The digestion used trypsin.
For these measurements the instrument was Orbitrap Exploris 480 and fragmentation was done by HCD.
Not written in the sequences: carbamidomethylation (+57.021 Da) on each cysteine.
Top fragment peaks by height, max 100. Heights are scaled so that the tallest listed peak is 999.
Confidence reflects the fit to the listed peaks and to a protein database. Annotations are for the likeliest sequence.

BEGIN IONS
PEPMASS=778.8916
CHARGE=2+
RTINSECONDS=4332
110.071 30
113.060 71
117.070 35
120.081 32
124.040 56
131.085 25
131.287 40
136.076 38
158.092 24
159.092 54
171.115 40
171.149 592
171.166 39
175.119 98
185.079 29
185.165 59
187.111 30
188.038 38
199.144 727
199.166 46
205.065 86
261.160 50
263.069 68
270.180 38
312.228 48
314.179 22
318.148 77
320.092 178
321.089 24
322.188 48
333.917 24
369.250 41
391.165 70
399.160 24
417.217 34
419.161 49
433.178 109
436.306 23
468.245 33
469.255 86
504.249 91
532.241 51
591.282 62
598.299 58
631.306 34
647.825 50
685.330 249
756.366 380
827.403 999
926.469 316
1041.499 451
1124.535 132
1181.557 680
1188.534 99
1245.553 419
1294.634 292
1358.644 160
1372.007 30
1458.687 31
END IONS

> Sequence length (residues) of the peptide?
14 residues in total.

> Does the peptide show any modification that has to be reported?
Yes, oxidation on M5.

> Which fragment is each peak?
{"175.119": "y1", "322.188": "y2", "469.255": "y3", "598.299": "y4", "685.330": "y5", "756.366": "y6", "827.403": "y7", "926.469": "y8", "1041.499": "y9", "1188.534": "y10", "1245.553": "y11", "1358.644": "y12", "199.144": "b2", "312.228": "b3", "369.250": "b4", "631.306": "b6", "158.092": "y1-17", "1124.535": "y10-64", "1181.557": "y11-64", "1294.634": "y12-64", "171.149": "a2", "205.065": "int(GM[Oxidation])", "263.069": "int(M[Oxidation]D)", "270.180": "int(VIG)", "318.148": "int(IGM[Oxidation])", "320.092": "int(GM[Oxidation]D)", "417.217": "int(VIGM[Oxidation])", "419.161": "int(GM[Oxidation]DV)", "433.178": "int(IGM[Oxidation]D)", "120.081": "F immonium"}

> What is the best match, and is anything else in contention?
VVIGM[Oxidation]DVAASEFFR - almost certain

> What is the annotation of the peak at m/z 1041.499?
m/z 1041.499 = y9; the last 9 residues (DVAASEFFR), charge 1+.